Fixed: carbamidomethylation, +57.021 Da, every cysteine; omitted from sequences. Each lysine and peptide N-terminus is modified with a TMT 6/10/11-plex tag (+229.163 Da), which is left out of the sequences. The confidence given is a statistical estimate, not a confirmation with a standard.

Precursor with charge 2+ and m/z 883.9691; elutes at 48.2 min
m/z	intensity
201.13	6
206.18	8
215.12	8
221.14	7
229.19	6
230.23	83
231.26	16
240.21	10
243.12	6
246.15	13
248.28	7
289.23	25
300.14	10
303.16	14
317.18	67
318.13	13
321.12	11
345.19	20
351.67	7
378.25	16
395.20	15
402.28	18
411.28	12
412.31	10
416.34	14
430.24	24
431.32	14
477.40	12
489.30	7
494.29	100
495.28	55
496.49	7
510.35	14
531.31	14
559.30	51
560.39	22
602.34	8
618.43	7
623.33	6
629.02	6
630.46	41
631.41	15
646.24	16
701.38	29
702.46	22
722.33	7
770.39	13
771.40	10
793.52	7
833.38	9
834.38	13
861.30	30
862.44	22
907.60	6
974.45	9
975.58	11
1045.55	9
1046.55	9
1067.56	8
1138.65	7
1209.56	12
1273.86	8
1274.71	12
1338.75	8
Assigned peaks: y3+ +GYR = 395.20, y4+ +V = 494.29, y6+ +LD = 722.33, y7+ +A = 793.52, b1+ +S = 317.18, b2+ +L = 430.24, b3+ +E = 559.30, b4+ +A = 630.46, b5+ +A = 701.38, b6+ +C = 861.30, b7+ +L = 974.45, b8+ +A = 1045.55, y2-NH3+ = 321.12, y3-NH3+ = 378.25, a1+ = 289.23, a2+ = 402.28, a3+ = 531.31, a4+ = 602.34, a6+ = 833.38, b3+ M+1 = 560.39, b4+ M+1 = 631.41, b6+ M+1 = 862.44
ID: SLEAACLALDVGYR [99%]
Modified residues: only the fixed ones
Chemical formula: C74[13C]4H128N19[15N]O24S
Calculated monoisotopic mass: 1765.9236 Da
Mass error: +0.0 ppm
Matched intensity: 50%
Neutral mass: 1765.924 Da
Order not shown by the fragments: L9-D10, G12-R14

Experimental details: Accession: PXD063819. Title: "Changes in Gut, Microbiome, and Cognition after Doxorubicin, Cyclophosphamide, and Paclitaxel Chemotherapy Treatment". Organism(s): Mus musculus. The proteins were cleaved with trypsin. The measurements were made on Orbitrap Eclipse. Low-resolution MS/MS; allow 0.5 m/z on fragment masses.